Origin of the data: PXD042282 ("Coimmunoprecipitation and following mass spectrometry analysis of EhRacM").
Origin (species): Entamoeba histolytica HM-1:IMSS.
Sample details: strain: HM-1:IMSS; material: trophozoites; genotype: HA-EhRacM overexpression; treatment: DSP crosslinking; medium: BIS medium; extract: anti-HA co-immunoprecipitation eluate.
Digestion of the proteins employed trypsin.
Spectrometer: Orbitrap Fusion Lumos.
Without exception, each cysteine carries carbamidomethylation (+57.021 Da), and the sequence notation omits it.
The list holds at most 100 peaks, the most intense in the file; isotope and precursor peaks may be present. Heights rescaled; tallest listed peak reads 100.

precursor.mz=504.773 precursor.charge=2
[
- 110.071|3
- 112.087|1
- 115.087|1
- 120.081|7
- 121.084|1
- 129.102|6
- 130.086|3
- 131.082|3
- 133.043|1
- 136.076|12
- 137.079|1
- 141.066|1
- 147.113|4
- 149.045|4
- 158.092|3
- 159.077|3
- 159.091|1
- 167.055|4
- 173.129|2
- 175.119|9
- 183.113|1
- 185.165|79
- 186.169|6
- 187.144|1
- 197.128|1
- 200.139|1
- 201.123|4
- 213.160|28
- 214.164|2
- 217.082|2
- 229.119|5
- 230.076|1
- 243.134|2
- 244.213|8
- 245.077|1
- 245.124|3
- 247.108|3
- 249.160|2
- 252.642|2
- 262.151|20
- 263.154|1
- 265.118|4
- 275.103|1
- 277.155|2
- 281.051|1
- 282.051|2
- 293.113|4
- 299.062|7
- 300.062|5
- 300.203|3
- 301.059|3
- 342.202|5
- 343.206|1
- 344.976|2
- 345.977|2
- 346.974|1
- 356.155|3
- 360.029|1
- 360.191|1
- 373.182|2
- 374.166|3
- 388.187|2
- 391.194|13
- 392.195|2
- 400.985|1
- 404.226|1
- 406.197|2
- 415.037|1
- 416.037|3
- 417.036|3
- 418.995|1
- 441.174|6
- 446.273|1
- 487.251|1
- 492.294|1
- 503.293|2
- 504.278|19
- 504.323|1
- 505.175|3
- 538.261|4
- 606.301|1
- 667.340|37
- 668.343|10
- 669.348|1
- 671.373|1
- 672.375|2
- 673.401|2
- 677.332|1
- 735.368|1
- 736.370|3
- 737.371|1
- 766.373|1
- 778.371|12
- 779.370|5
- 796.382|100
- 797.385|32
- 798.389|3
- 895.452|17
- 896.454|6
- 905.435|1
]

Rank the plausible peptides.
LVEYIESR
Confidence: 99%

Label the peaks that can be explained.
112.087 (immonium R-NH3), 136.076 (immonium Y), 137.079 (immonium Y iso1), 158.092 (y1-NH3), 175.119 (y1), 185.165 (a2), 186.169 (a2 iso1), 201.123 (int. VE-CO), 213.160 (b2), 214.164 (b2 iso1), 217.082 (int. ES), 229.119 (int. VE), 243.134 (int. IE), 245.124 (y2-NH3), 249.160 (int. YI-CO), 252.642 (y4++), 262.151 (y2), 263.154 (y2 iso1), 265.118 (int. EY-CO), 275.103 (int. EY-H2O), 277.155 (int. YI), 293.113 (int. EY), 342.202 (b3), 343.206 (b3 iso1), 373.182 (y3-H2O), 374.166 (y3-NH3), 388.187 (int. EYI-H2O), 391.194 (y3), 392.195 (y3 iso1), 406.197 (int. EYI), 487.251 (b4-H2O), 667.340 (y5), 668.343 (y5 iso1), 669.348 (y5 iso2), 778.371 (y6-H2O), 779.370 (y6-H2O iso1), 796.382 (y6), 797.385 (y6 iso1), 798.389 (y6 iso2), 895.452 (y7), 896.454 (y7 iso1)

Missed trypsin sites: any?
There are none.

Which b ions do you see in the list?
b2 and b3.

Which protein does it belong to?
Uncharacterized protein (EHI_096410, C4LWF4), residues 128 to 135.

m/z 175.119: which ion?
The ion y1 accounts for m/z 175.119: the last residue (R), charge 1+.